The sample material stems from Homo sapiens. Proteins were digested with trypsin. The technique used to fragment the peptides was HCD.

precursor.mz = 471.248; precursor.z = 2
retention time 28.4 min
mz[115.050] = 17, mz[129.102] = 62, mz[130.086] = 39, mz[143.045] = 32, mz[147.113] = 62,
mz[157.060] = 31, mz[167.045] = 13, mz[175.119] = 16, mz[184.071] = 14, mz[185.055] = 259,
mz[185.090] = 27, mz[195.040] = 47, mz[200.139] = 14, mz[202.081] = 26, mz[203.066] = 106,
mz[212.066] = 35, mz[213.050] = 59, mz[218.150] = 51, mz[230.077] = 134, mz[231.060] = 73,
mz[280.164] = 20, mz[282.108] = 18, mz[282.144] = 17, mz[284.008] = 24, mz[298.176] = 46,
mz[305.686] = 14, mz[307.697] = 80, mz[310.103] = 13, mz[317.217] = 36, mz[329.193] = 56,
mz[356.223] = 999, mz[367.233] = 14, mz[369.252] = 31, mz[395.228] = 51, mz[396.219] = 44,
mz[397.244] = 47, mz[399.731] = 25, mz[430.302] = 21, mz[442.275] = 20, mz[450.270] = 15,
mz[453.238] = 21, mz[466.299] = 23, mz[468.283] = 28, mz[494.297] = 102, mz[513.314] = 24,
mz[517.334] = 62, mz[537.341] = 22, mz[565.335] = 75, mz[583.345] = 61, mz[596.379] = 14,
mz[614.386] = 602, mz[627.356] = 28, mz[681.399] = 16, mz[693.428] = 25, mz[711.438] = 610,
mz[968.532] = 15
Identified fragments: {"129.102": "y1-H2O", "130.086": "y1-NH3", "147.113": "y1", "185.090": "int(PS)", "200.139": "y2-H2O", "203.066": "a2", "213.050": "b2-H2O", "218.150": "y2", "231.060": "b2", "280.164": "int(PSL-H2O)", "282.144": "int(PPS)", "298.176": "int(PSL)", "307.697": "y6++", "310.103": "b3-H2O", "317.217": "y3", "356.223": "y7++", "395.228": "int(PPSL)", "397.244": "int(PSLV)", "430.302": "y4", "468.283": "int(PSLVA)", "494.297": "int(PPSLV)", "517.334": "y5", "565.335": "int(PPSLVA)", "596.379": "y6-H2O", "614.386": "y6", "693.428": "y7-H2O", "711.438": "y7"}
Likeliest peptide: DN[Deamidated]PPSLVAK
How sure: 80%
Also possible: DNPPSLVAK via the M+1 peak (prob. 20%)
Source protein: Serine/threonine-protein kinase PAK 6 (PAK6, Q9NQU5)
Protein positions: 297-305
Neutral mass: 940.481 Da